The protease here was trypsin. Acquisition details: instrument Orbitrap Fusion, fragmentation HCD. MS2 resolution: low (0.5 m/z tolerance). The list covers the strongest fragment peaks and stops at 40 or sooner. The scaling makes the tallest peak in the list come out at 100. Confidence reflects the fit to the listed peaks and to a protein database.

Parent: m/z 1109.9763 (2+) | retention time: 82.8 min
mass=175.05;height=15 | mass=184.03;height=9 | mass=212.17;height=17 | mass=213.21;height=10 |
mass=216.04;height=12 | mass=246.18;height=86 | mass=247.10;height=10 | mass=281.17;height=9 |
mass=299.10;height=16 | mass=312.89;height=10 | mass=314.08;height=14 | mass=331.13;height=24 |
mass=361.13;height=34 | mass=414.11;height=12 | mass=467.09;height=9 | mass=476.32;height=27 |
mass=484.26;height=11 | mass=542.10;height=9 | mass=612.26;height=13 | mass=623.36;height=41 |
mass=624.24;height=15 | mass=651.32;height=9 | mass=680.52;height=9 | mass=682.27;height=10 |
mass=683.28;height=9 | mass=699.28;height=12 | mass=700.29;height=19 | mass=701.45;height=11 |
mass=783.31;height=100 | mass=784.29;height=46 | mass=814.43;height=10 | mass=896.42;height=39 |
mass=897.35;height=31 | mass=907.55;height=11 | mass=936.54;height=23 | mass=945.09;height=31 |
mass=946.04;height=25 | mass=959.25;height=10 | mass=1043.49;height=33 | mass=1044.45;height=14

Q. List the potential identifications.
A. TNDPNSANSQFFIC(cam)FDDAR (0.99)

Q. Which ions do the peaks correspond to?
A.
| m/z | ion |
|---|---|
| 175.05 | y1 |
| 216.04 | b2 |
| 246.18 | y2 |
| 314.08 | b3-NH3 |
| 331.13 | b3 |
| 361.13 | y3 |
| 476.32 | y4 |
| 542.10 | b5 |
| 612.26 | b6-NH3 |
| 623.36 | y5 |
| 624.24 | y5 M+1 |
| 682.27 | b7-H2O |
| 700.29 | b7 |
| 783.31 | y6 |
| 784.29 | y6 M+1 |
| 814.43 | b8 |
| 896.42 | y7 |
| 945.09 | y16^2+ |
| 1043.49 | y8 |
| 1044.45 | y8 M+1 |

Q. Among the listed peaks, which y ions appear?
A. y1, y2, y3, y4, y5, y6, y7, y8 and y16.

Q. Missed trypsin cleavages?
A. No missed cleavages.